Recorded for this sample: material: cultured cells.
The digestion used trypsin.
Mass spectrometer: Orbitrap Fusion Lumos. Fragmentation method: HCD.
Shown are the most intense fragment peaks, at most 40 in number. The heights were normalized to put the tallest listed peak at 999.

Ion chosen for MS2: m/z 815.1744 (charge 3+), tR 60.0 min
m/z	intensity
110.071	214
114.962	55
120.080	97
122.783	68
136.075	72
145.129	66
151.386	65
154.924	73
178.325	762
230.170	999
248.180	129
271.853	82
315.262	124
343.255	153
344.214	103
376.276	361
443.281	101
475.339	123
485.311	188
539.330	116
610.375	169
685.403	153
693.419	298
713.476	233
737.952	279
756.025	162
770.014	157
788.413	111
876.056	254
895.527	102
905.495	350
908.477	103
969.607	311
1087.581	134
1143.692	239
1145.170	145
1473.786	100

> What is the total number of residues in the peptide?
14 amino acid residues.

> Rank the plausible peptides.
[TMT6plex]-LK[TMT6plex]GPDVK[TMT6plex]LPDMSVK[TMT6plex] (confident, 99%)

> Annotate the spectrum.
whole tag 230.170, y1 376.276, y6 905.495, b5 969.607, y4 693.419, y9^2+ 737.952, b10^2+ 876.056, b7^2+ 713.476, b5^2+ 485.311, b8^2+ 770.014, b1 343.255, a1 315.262, y2 475.339

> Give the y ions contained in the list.
y1, y2, y4, y6 and y9.

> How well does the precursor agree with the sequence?
The error is -1.7 ppm relative to the theoretical m/z of 815.1758.

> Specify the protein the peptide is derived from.
Neuroblast differentiation-associated protein AHNAK (AHNAK, Q09666), residues 680 to 693.

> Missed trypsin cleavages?
The count is 2, after K2 and K7.